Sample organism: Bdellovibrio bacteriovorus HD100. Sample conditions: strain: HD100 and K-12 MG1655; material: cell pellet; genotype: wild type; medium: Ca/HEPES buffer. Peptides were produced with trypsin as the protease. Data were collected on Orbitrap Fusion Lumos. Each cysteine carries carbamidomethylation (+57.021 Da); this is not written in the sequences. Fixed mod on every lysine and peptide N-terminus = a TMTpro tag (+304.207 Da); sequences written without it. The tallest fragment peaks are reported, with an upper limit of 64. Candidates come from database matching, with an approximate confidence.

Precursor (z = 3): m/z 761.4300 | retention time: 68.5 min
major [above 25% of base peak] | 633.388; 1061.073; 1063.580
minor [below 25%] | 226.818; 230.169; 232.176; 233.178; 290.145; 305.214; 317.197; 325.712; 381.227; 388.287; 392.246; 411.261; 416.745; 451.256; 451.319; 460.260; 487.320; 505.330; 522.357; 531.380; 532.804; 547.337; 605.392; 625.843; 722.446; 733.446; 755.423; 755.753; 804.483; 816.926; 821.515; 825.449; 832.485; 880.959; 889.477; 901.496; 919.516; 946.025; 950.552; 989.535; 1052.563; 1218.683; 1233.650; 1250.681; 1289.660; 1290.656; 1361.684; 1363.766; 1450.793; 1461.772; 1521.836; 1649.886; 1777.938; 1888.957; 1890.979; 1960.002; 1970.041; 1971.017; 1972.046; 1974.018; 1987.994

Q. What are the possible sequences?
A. SLQQASLWNEVKDR
ID confidence: very strong

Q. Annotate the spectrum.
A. [(290.145, "y2"), (722.446, "y3"), (821.515, "y4"), (411.261, "y4++"), (950.552, "y5"), (532.804, "y6++"), (1250.681, "y7"), (625.843, "y7++"), (1363.766, "y8"), (1450.793, "y9"), (1521.836, "y10"), (1649.886, "y11"), (825.449, "y11++"), (1777.938, "y12"), (889.477, "y12++"), (946.025, "y13++"), (392.246, "b1"), (505.330, "b2"), (633.388, "b3"), (832.485, "b5"), (919.516, "b6"), (1218.683, "b8"), (1461.772, "b10"), (804.483, "y4-NH3"), (1233.650, "y7-NH3"), (880.959, "y12-NH3++"), (487.320, "b2-H2O"), (901.496, "b6-H2O"), (605.392, "a3"), (755.423, "p-H2O+++"), (755.753, "p-NH3+++"), (305.214, "whole tag")]

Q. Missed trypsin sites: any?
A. No cut occurred after K12, so the count is 1.

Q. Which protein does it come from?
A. Phosphate import ATP-binding protein PstB (pstB, Q6MMH0), residues 131 to 144.

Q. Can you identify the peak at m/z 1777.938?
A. m/z 1777.938 is identified as y12, representing the last 12 residues (QQASLWNEVKDR), charge 1+.